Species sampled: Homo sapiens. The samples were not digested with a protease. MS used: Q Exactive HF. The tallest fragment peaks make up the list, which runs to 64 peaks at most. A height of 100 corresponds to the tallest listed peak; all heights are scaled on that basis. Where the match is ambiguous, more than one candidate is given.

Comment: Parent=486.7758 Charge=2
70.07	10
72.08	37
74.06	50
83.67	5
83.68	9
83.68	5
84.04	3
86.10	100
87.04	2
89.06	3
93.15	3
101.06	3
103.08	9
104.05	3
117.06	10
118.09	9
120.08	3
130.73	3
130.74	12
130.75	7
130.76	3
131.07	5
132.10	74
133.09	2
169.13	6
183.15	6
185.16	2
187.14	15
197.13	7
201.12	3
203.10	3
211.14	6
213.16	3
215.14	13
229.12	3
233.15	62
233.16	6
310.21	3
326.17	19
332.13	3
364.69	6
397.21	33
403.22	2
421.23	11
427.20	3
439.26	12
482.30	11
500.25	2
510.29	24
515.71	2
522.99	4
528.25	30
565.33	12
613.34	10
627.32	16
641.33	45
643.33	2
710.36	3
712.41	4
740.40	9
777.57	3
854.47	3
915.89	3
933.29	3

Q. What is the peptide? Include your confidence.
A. LPVEAMVTI
Conf.: 99%
Not ruled out: none

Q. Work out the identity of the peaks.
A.
- 132.10: y1+ +I
- 233.15: y2+ +T
- 211.14: b2+ +LP
- 310.21: b3+ +V
- 439.26: b4+ +E
- 510.29: b5+ +A
- 641.33: b6+ +M
- 740.40: b7+ +V
- 215.14: y2-H2O+
- 183.15: a2+
- 482.30: a5+
- 613.34: a6+
- 712.41: a7+
- 169.13: internal PV-CO
- 197.13: internal PV
- 201.12: internal VT
- 229.12: internal VE
- 326.17: internal PVE
- 332.13: internal EAM
- 397.21: internal PVEA
- 528.25: internal PVEAM
- 627.32: internal PVEAMV
- 70.07: imm P
- 72.08: imm V
- 74.06: imm T
- 84.04: imm E-H2O
- 86.10: imm L/I
- 104.05: imm M

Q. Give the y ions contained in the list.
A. y1 and y2.

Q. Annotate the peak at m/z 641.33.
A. At m/z 641.33 the ion is b6+, which denotes the first 6 residues (LPVEAM), charge 1+.

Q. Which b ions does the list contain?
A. b2, b3, b4, b5, b6 and b7.

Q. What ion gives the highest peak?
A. m/z 86.10: imm L/I, the immonium ion of leucine or isoleucine.